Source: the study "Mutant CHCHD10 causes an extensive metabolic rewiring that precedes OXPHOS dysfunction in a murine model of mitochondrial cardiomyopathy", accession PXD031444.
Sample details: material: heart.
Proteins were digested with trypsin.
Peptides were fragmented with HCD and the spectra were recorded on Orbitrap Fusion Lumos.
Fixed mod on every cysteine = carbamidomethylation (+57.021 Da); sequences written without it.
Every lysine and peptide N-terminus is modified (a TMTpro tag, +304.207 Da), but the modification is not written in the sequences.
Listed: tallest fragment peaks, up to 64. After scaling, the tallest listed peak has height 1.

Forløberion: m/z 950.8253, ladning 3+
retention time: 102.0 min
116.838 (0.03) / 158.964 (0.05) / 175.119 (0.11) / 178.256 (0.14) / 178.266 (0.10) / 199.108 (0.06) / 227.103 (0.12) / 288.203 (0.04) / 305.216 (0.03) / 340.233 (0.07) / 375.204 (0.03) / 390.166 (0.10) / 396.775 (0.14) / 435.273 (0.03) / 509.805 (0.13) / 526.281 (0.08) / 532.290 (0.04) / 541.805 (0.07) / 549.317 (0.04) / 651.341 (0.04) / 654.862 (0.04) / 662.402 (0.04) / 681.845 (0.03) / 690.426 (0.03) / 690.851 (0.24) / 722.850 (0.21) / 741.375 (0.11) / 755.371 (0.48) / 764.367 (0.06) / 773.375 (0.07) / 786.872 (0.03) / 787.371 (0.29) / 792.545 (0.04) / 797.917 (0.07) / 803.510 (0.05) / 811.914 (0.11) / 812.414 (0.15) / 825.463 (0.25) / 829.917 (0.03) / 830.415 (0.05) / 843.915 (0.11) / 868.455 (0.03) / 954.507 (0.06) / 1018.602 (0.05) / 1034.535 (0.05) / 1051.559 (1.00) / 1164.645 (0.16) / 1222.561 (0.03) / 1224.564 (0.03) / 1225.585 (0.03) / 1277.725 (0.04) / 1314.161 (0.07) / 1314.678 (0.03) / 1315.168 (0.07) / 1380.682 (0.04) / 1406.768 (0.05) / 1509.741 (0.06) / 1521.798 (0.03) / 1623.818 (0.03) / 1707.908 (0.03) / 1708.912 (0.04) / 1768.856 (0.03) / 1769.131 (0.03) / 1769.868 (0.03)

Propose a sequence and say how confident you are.
RVFIM[+15.9949]DSCDELIPEYLNFIR
Assignment confidence: 0.99
Competing matches: -

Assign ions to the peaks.
* 175.119 = y1
* 288.203 = y2
* 435.273 = y3
* 549.317 = y4
* 662.402 = y5
* 825.463 = y6
* 954.507 = y7
* 1051.559 = y8
* 526.281 = y8^2
* 1164.645 = y9
* 1277.725 = y10
* 1406.768 = y11
* 1521.798 = y12
* 1768.856 = y14
* 764.367 = y18^3
* 541.805 = b6^2
* 722.850 = b9^2
* 787.371 = b10^2
* 843.915 = b11^2
* 532.290 = y4-NH3
* 1034.535 = y8-NH3
* 690.426 = b3-NH3
* 803.510 = b4-NH3
* 1018.602 = b6-CH4SO
* 1509.741 = b10-CH4SO
* 199.108 = int PE-CO
* 227.103 = int PE
* 375.204 = int LNF
* 390.166 = int PEY
* 305.216 = intact tag
* 1769.868 = y14 M+1